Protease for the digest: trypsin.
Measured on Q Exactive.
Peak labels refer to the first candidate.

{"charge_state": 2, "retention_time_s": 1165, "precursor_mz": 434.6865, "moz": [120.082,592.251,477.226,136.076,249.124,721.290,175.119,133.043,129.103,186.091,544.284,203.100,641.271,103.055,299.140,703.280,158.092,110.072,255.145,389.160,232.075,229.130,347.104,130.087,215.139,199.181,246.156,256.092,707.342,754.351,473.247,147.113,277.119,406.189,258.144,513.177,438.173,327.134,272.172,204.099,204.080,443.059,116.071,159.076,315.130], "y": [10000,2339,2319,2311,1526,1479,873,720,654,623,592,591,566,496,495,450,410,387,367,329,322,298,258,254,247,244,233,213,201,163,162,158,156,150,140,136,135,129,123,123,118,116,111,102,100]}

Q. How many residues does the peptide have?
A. 7 residues in total.

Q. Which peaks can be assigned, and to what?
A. 120.08 is immonium F | 133.04 is immonium C(cam) | 158.09 is y1-NH3 | 175.12 is y1 | 204.08 is internal-AC(cam)-CO | 229.13 is y2-NH3 | 232.08 is internal-AC(cam) | 246.16 is y2 | 249.12 is a2 | 277.12 is b2 | 347.10 is internal-DAC(cam) | 389.16 is y3-NH3 | 406.19 is y3 | 477.23 is y4 | 592.25 is y5 | 703.28 is y6-H2O | 721.29 is y6

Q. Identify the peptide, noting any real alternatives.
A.
- FEDAC(cam)AR (99%)

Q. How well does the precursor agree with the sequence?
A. Error +4.5 ppm vs. calculated m/z 434.6845.

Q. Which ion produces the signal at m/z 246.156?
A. The ion y2 accounts for m/z 246.156: the last 2 residues (AR), charge 1+.